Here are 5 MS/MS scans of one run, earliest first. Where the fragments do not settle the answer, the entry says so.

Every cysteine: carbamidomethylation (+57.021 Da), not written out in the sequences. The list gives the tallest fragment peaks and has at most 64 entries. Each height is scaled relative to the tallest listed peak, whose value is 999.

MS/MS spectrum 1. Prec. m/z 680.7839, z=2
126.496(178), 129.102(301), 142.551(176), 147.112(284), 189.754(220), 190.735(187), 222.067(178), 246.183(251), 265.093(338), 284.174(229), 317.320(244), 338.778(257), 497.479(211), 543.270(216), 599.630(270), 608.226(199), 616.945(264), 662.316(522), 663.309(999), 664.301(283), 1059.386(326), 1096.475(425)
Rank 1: none found

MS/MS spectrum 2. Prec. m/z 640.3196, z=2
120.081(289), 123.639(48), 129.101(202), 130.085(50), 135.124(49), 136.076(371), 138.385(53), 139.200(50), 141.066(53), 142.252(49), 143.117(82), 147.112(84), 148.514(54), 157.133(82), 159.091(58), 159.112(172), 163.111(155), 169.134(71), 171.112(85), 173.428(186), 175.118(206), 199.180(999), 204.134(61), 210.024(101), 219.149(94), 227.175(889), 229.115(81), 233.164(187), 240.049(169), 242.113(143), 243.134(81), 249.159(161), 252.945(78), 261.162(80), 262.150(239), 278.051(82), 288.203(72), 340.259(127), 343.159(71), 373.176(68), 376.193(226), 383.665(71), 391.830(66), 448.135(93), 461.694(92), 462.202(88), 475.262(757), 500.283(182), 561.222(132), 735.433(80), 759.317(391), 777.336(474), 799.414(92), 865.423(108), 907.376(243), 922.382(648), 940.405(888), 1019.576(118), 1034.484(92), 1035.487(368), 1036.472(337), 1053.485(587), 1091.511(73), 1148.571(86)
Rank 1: not identified

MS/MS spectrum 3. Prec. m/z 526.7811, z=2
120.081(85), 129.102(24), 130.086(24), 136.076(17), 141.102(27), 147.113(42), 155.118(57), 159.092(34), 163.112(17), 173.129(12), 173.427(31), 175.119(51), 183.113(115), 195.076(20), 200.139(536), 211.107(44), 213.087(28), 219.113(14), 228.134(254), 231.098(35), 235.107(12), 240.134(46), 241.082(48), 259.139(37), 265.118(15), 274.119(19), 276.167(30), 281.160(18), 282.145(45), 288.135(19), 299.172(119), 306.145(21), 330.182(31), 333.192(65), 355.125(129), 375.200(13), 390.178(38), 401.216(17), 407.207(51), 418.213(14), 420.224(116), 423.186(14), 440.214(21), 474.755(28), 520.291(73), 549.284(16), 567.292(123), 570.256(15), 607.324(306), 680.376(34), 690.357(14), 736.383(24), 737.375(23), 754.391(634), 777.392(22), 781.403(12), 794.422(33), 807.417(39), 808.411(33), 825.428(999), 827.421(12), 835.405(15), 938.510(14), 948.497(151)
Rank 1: not identified

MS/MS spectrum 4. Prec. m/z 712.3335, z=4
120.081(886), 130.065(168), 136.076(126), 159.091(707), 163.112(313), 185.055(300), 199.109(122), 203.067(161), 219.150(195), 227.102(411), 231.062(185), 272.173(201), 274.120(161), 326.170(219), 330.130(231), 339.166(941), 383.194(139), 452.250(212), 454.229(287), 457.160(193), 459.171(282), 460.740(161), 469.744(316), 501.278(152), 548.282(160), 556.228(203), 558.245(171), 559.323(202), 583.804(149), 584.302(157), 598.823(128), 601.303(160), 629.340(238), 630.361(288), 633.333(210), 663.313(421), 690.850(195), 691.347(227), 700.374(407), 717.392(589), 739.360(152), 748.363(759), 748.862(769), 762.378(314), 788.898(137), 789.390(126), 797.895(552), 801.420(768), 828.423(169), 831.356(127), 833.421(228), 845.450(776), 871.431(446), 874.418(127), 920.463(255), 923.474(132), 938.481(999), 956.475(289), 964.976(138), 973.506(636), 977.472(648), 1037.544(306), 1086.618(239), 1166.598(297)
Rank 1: no peptide assigned

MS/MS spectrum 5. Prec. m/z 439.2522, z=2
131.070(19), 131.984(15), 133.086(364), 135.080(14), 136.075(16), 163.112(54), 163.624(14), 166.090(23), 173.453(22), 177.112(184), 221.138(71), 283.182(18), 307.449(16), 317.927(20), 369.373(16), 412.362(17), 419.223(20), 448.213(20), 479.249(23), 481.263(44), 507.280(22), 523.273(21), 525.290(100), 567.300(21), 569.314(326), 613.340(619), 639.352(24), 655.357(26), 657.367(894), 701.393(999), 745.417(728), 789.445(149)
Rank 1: unassigned

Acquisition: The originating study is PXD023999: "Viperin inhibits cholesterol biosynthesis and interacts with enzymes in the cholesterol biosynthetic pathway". Sample organism: Homo sapiens. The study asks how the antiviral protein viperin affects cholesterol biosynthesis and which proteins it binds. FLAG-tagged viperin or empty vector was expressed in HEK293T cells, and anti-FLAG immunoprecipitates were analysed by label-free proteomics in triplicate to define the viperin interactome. Sample conditions: strain: HEK293T; material: cells; genotype: 3x-FLAG empty vector; treatment: anti-FLAG pull-down; extract: anti-FLAG immunoprecipitation. Protease for the digest: trypsin. Which instrument and fragmentation? Orbitrap Fusion and HCD.